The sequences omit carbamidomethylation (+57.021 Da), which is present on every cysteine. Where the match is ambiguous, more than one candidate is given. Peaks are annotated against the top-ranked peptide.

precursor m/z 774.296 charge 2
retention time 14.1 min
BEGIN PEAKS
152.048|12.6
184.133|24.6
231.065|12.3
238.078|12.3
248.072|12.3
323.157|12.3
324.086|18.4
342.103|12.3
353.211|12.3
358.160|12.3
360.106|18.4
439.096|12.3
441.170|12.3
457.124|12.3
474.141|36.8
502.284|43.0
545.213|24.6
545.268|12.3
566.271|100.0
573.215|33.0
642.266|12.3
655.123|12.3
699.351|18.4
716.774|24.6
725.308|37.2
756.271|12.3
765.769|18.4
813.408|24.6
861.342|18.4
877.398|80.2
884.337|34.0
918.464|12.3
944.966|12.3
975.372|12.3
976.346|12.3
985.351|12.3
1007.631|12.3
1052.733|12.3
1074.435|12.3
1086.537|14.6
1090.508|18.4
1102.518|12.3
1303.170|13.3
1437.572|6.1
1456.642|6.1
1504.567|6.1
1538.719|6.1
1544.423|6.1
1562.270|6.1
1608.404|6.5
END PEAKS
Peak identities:
- y4, 566.271
- y6, 861.342
- y7, 975.372
- y8, 1074.435
- y11^2+, 716.774
- b2, 231.065
- b3, 360.106
- b4, 474.141
- b5, 573.215
- y7-H3PO4, 877.398
- y9-H3PO4, 1090.508
- b4-NH3, 457.124
- b7-H3PO4, 756.271
- b8-H3PO4, 884.337
- p-H3PO4^2+, 725.308
- p-NH3^2+, 765.769
Top candidate: DDENVNS[+79.9663]QPFM[+15.9949]R, firm
Modified residues: phosphorylation on S7 and oxidation on M11
Formula: C59H91N18O27PS
Calculated mass: 1546.5759 Da
Share of listed intensity explained: 51%
Cleavages seen: 7 of 11
Precursor neutral mass: 1546.577 Da
Order not shown by the fragments: S7-Q8, P9-R12

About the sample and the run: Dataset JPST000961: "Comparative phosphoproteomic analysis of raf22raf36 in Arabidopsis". Organism(s): Arabidopsis thaliana. Proteins were subjected to digestion with trypsin. MS/MS acquired on TripleTOF 5600.